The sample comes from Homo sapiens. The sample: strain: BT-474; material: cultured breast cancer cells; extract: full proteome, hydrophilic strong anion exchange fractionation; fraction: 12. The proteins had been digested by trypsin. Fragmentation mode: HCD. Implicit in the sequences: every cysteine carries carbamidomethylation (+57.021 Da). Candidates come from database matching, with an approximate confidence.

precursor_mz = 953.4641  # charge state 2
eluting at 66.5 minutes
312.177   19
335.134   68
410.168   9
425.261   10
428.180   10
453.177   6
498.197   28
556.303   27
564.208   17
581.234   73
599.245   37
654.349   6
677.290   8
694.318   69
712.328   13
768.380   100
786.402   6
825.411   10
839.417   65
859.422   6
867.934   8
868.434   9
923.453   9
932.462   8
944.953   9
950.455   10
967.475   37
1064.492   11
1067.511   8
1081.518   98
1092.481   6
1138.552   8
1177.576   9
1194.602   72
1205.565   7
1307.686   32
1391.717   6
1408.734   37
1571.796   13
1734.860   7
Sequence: (+43.01)-QYYTLLNQAPDMLHR (confidence 0.99)
Modified residues: carbamylation on the N-terminus; Elemental formula: C84H128N24O25S; Calculated monoisotopic mass: 1904.9203 Da; Error: -3.5 ppm; Matched intensity: 94%; Organism: Homo sapiens; Stretches of unproven order: P10-D11, H14-R15
Labelled peaks:
- 312.177: y2
- 335.134: b2
- 410.168: int. YYT-H2O
- 425.261: y3
- 428.180: int. YYT
- 498.197: b3
- 556.303: y4
- 581.234: b4-H2O
- 599.245: b4
- 654.349: y11²⁺
- 694.318: b5-H2O
- 712.328: b5
- 768.380: y6
- 786.402: y13²⁺
- 825.411: b6
- 839.417: y7
- 859.422: y14-NH3²⁺
- 867.934: y14²⁺
- 868.434: y14²⁺ iso1
- 944.953: precursor-NH3²⁺
- 950.455: y8-NH3
- 967.475: y8
- 1064.492: y9-NH3
- 1067.511: b8
- 1081.518: y9
- 1138.552: b9
- 1177.576: y10-NH3
- 1194.602: y10
- 1307.686: y11
- 1391.717: y12-NH3
- 1408.734: y12
- 1571.796: y13
- 1734.860: y14